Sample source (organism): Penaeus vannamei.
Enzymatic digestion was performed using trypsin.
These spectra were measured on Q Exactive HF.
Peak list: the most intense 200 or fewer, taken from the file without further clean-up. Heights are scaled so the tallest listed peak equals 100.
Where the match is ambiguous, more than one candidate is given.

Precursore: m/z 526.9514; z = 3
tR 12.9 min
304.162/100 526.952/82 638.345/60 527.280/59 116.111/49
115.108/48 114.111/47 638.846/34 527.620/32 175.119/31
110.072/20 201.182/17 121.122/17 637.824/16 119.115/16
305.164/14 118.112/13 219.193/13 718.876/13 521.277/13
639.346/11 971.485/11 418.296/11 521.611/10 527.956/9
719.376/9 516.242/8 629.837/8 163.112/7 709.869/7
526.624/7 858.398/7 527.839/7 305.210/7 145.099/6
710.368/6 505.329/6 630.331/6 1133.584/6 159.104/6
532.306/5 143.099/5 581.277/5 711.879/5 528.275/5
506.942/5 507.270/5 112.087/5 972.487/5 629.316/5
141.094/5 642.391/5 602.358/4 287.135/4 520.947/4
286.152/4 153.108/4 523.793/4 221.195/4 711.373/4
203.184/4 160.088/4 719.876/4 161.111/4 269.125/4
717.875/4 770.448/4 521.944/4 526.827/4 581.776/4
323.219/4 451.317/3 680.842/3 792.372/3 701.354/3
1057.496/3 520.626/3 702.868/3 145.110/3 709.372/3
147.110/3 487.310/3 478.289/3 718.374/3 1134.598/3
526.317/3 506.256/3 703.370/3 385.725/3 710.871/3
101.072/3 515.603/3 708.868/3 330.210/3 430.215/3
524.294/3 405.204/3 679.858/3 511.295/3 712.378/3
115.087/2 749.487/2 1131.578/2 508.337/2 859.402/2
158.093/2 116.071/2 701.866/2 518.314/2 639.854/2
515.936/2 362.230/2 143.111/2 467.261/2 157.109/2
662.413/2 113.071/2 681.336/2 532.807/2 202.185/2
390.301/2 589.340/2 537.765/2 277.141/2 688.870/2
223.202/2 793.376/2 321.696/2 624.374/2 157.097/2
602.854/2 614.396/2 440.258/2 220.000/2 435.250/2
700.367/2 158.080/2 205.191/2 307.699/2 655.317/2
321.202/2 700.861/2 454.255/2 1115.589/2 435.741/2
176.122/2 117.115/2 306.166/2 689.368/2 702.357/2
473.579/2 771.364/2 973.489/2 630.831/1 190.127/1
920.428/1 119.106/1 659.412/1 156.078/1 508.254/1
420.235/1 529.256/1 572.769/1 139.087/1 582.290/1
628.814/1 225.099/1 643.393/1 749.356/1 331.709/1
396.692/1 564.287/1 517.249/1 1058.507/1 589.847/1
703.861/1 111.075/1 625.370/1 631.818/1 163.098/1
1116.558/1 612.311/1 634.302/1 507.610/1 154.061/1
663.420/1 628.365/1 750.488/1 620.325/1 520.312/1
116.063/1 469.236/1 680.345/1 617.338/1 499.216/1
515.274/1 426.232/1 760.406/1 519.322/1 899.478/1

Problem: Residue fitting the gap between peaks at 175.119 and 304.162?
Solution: Gap 129.043: glutamate (E), residue mass 129.043.

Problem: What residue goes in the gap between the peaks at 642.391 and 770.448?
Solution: The residue matching the gap of 128.057 is glutamine (Q), residue mass 128.059.

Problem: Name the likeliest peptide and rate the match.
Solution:
1) (itraq8)-LSHQHRPDER: 99%

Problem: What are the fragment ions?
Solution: 304.16: y2; 526.95: p+++; 638.35: b8++; 116.11: reporter; 115.11: reporter; 114.11: reporter; 638.85: b8++ M+1; 175.12: y1; 110.07: imm H; 121.12: reporter; 119.12: reporter; 305.16: y2 M+1; 118.11: reporter; 521.28: p-NH3+++; 639.35: b8++ M+2; 418.30: b1; 521.61: p-NH3+++ M+1; 516.24: y4; 629.84: b8-NH3++; 505.33: b2; 532.31: b6++; 581.28: y9++; 112.09: imm R-NH3; 642.39: b3; 287.14: y2-NH3; 520.95: p-H2O+++; 286.15: y2-H2O; 523.79: b6-NH3++; 770.45: b4; 521.94: p-NH3+++ M+2; 581.78: y9++ M+1; 792.37: y6-NH3; 1057.50: y8-NH3; 702.87: b9++; 703.37: b9++ M+1; 385.73: b4++; 101.07: imm Q; 524.29: b6-NH3++ M+1; 405.20: y6++; 158.09: y1-NH3; 639.85: b8++ M+3; 157.11: y1-H2O; 532.81: b6++ M+1; 390.30: a1; 537.77: y8++; 793.38: y6-NH3 M+1; 321.70: b3++; 624.37: b3-H2O; 614.40: a3; 655.32: y5-NH3; 454.26: b5++; 176.12: y1 M+1; 117.12: reporter; 306.17: y2 M+2; 920.43: y7-NH3; 119.11: reporter; 529.26: y8-NH3++; 572.77: y9-NH3++; 225.10: internal SH; 643.39: b3 M+1; 396.69: y6-NH3++; 517.25: y4 M+1; 1058.51: y8-NH3 M+1; 111.08: imm H M+1; 469.24: y7++; 499.22: y4-NH3

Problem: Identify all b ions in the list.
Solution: b1, b2, b3, b4, b5, b6, b8 and b9.